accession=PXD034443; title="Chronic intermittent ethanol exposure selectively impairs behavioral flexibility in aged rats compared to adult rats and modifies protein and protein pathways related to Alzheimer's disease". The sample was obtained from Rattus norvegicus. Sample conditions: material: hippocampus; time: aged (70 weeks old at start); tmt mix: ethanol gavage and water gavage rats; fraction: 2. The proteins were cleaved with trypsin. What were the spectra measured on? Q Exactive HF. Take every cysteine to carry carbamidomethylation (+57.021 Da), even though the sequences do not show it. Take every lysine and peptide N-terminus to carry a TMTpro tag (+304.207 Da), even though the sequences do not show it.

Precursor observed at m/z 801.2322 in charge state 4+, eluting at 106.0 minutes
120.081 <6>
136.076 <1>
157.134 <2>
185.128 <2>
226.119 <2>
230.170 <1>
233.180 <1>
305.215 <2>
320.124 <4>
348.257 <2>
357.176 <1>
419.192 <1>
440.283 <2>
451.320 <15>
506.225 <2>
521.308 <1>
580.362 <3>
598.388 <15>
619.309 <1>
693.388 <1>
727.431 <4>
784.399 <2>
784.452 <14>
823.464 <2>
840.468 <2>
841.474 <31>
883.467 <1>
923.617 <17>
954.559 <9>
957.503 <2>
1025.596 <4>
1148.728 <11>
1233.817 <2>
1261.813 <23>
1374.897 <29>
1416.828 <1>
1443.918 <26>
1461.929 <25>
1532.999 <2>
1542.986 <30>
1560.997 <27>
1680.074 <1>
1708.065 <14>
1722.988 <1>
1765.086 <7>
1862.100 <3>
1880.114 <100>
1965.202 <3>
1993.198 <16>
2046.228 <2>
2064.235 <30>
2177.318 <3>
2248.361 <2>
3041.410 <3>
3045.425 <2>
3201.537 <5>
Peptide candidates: {"SVKPQILSVFGDIALAIGGEFK": "99%"}
Mods: only the fixed ones
Theoretical neutral mass: 3200.8995 Da
Precursor error: +0.1 ppm
Bonds covered: 18 of 21
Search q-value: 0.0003
Protein match: Importin subunit beta-1 (Kpnb1, F2Z3Q8)
Location: 708-729
Fragment annotation: 1880.11 b12; 841.47 y5; 2064.24 b14; 1542.99 b9-H2O; 1374.90 b7; 1561.00 b9; 1443.92 b8-H2O; 1461.93 b8; 1261.81 b6; 923.62 b3; 1993.20 b13; 598.39 y2; 451.32 y1; 784.45 y4; 1708.07 b10; 1148.73 b5; 954.56 y6; 1765.09 b11; 120.08 imm F; 1025.60 y7; 320.12 FGD internal; 727.43 y3; 1965.20 a13; 1862.10 b12-H2O; 2177.32 b15; 1533.00 a9; 185.13 IA internal; 157.13 IA-CO internal; 2248.36 b16; 2046.23 b14-H2O; 1233.82 a6; 823.46 y5-H2O; 305.22 tag ion; 226.12 PQ internal; 357.18 GDIA internal; 1722.99 y14-H2O; 1680.07 a10; 419.19 VFGD internal